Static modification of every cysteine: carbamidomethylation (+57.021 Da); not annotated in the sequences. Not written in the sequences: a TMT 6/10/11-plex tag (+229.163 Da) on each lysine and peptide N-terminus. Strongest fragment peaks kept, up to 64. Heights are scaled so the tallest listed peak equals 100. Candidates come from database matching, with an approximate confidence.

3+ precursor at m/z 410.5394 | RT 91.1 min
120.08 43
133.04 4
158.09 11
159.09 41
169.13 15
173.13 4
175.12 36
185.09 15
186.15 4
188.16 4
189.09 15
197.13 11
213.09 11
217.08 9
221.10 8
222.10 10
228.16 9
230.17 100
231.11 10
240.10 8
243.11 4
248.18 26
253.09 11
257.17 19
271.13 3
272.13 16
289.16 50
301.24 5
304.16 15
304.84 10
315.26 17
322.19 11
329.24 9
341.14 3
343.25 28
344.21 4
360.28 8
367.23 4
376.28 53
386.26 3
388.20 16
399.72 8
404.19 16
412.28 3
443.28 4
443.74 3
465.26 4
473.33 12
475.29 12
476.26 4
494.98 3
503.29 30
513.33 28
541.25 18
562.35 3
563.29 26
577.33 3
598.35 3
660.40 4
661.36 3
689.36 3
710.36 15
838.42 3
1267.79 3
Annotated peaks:
- y_1, 175.12
- y_2, 289.16
- y_3, 404.19
- y_4, 541.25
- y_4^2+, 271.13
- b_1, 343.25
- b_2, 503.29
- b_3, 689.36
- y_1-NH3, 158.09
- y_2-NH3, 272.13
- a_1, 315.26
- a_2, 475.29
- a_3, 661.36
- imm(C(cam)), 133.04
- imm(W), 159.09
- cleaved tag, 230.17
Shortlist:
1. ICWHDNR - very high, 99%
PTMs: only the fixed ones
Molecular formula: C50[13C]4H81N16[15N]O14S
Calculated monoisotopic mass: 1228.5974 Da
Precursor mass error: -0.8 ppm
Share of listed intensity explained: 43%
Source protein: Protein FAN (NSMAF, Q92636)
Protein positions: 720-726
Stretches of unproven order: none

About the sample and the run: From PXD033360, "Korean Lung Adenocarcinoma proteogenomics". The sample was taken from Homo sapiens. Sample details: material: lung tissue; clinical group: never-smoker lung adenocarcinoma without EGFR or ALK alteration; extract: tryptic peptides, high-pH reversed-phase fraction, global proteome; fraction: 3. Cleavage enzyme: trypsin. Mass spectrometer Q Exactive, fragmentation HCD.